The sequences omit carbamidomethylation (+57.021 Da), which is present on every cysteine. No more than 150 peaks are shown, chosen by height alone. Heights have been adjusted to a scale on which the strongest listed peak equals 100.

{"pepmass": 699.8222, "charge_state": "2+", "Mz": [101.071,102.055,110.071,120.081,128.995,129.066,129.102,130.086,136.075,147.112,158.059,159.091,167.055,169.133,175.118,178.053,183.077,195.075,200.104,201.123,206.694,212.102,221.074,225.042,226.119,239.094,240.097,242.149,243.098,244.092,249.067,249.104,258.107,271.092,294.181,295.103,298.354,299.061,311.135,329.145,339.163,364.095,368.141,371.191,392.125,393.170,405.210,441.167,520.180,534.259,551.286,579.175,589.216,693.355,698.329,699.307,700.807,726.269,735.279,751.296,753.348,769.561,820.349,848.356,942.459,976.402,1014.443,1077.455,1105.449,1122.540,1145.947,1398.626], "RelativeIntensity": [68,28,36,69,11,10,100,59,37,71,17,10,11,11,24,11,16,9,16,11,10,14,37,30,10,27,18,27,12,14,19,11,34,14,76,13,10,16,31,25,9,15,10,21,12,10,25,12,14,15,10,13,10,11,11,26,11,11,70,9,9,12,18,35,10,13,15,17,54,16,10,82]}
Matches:
* M[Oxidation]FD[Dehydrated]QSQIQEFK, probability 0.80
Assigned peaks: y1 (147.112), y2 (294.181), y4 (551.286), b3 (392.125), b4 (520.180), b6 (735.279), b7 (848.356), b8 (976.402), b9 (1105.449), y1-H2O (129.102), y1-NH3 (130.086), y3-H2O (405.210), y4-NH3 (534.259), b5-H2O (589.216), a9 (1077.455), prec (1398.626), int IQE (371.191), immonium Q (101.071), immonium E (102.055), immonium F (120.081)

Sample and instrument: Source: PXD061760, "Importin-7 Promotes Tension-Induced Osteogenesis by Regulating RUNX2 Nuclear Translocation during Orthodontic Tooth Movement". Source organism: Rattus norvegicus. Sample details: material: bone marrow mesenchymal stem cells (lysate); pull-down: IgG control; extract: immunoprecipitate. Enzyme: trypsin. Data acquired on Q Exactive. Charge deconvolution was applied to those fragments whose charge was readable.